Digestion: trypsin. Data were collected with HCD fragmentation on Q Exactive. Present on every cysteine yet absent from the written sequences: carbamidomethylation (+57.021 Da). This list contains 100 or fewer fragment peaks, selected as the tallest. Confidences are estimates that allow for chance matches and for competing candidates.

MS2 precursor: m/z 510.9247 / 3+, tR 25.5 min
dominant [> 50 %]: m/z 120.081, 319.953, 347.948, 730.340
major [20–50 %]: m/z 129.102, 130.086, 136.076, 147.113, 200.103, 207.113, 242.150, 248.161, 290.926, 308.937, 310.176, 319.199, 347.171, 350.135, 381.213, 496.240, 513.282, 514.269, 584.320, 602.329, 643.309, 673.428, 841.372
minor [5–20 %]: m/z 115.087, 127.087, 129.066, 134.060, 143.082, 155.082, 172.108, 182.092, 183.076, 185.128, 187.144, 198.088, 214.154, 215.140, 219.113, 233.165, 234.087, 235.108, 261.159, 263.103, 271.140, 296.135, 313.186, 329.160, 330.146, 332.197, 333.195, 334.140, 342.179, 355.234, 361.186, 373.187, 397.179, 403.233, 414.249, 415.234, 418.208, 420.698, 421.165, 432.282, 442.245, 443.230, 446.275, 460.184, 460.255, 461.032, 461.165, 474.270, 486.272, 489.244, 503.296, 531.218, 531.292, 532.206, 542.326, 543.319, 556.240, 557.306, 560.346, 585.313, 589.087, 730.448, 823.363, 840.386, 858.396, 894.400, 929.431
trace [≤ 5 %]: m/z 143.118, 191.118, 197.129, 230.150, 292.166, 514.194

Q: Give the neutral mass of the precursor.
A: 1529.752 Da, where the mass equals 3 times (m/z − 1.00728).

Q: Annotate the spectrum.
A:
  120.081 immonium F
  730.340 y6
  147.113 y1
  310.176 y2
  200.103 b2
  841.372 y7-NH3
  496.240 y4
  129.102 y1-H2O
  381.213 y3
  602.329 b6
  643.309 y5
  350.135 SFD internal
  136.076 immonium Y
  347.171 b3
  207.113 SF-CO internal
  513.282 b5-H2O
  130.086 y1-NH3
  584.320 b6-H2O
  514.269 b5-NH3
  143.082 AA internal
  531.292 b5
  332.197 AFI internal
  443.230 b4-NH3
  442.245 b4-H2O
  403.233 AFIA internal
  271.140 AAQ internal
  233.165 FI-CO internal
  420.698 y7-H2O++
  115.087 AA-CO internal
  460.255 b4
  329.160 b3-H2O
  858.396 y7
  334.140 FDA internal
  235.108 SF internal
  219.113 AF internal
  263.103 FD internal
  182.092 b2-H2O
  342.179 AAAQ internal
  183.076 b2-NH3
  172.108 a2
  185.128 IA internal
  929.431 y8
  330.146 b3-NH3
  840.386 y7-H2O
  261.159 FI internal
  503.296 a5
  191.118 AF-CO internal
  292.166 y2-H2O

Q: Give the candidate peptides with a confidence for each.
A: QAFIAAAQSFDAYK, 0.99

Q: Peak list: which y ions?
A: y1, y2, y3, y4, y5, y6, y7 and y8.

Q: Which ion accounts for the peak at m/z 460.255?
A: The peak at m/z 460.255 belongs to b4, i.e. the first 4 residues (QAFI), charge 1+.

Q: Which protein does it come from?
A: Endochitinase At2g43620 (At2g43620, O22841, Arabidopsis thaliana), residues 119 to 132.